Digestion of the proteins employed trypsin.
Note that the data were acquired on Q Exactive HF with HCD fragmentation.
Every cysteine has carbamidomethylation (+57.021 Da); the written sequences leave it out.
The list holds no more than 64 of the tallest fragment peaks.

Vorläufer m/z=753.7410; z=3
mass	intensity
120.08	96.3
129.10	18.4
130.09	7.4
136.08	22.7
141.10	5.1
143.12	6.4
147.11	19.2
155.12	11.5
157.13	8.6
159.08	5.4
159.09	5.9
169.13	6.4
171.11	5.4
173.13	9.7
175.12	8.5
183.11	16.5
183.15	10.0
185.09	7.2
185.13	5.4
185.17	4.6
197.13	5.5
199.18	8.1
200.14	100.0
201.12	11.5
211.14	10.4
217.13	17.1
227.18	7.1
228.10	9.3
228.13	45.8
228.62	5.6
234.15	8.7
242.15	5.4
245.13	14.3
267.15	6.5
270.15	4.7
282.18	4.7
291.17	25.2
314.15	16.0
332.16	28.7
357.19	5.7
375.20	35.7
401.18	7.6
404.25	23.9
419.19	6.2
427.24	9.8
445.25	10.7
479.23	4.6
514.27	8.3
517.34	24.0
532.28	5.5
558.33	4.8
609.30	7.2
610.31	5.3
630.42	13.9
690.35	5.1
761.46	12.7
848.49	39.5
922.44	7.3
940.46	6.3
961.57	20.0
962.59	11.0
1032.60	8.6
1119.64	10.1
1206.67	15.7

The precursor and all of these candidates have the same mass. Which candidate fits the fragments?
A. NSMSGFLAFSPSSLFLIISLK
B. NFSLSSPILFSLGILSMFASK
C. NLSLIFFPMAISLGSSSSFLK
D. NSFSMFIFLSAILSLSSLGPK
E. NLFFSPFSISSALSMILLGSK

Answer E: NLFFSPFSISSALSMILLGSK.

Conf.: 0.99
Peak assignments:
- y1, 147.11
- y2, 234.15
- y3, 291.17
- y4, 404.25
- y5, 517.34
- y6, 630.42
- y7, 761.46
- y8, 848.49
- y9, 961.57
- y10, 1032.60
- y11, 1119.64
- y12, 1206.67
- b2, 228.13
- b3, 375.20
- b5, 609.30
- b8, 940.46
- y1-H2O, 129.10
- y1-NH3, 130.09
- b3-H2O, 357.19
- b8-H2O, 922.44
- a2, 200.14
- internal LG-CO, 143.12
- internal AL-CO, 157.13
- internal SA, 159.08
- internal LG, 171.11
- internal SI-CO, 173.13
- internal SI-H2O, 183.11
- internal SP, 185.09
- internal AL, 185.13
- internal IL-CO, 199.18
- internal SI, 201.12
- internal PF-CO, 217.13
- internal IL, 227.18
- internal PF, 245.13
- internal FSP-H2O, 314.15
- internal FSP, 332.16
- internal SPFS, 419.19
- internal LSMI, 445.25
- internal FFSP, 479.23
- internal PFSIS, 532.28
- imm(F), 120.08